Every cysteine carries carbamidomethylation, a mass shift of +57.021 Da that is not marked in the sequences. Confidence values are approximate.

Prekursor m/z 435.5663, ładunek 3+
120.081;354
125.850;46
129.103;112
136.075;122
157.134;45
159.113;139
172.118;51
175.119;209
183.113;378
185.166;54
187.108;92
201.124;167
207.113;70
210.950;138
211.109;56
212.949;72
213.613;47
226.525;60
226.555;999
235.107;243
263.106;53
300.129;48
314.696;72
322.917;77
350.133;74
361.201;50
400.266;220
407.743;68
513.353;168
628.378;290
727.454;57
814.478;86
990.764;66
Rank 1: EVDFSVDIPKR
Certainty: 99%
Elemental formula: C58H93N15O19
Calculated mass: 1303.6772 Da
Mass error: -0.1 ppm
Matched intensity: 38%
Bond coverage: 6 of 10
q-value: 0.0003
Observed mass: 1303.677 Da
Residues the ladder does not order: E1-F4, P9-K10
Fragment matches:
120.08	imm F
175.12	y1+
201.12	a2+
211.11	b2-H2O+
314.70	y5++
350.13	internal DFS
400.27	y3+
407.74	y7++
513.35	y4+
628.38	y5+
727.45	y6+
814.48	y7+

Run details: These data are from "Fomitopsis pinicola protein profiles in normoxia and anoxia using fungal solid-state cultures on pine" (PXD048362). Organism(s): Fomitopsis pinicola. Digested with trypsin. Run on Orbitrap Exploris 480.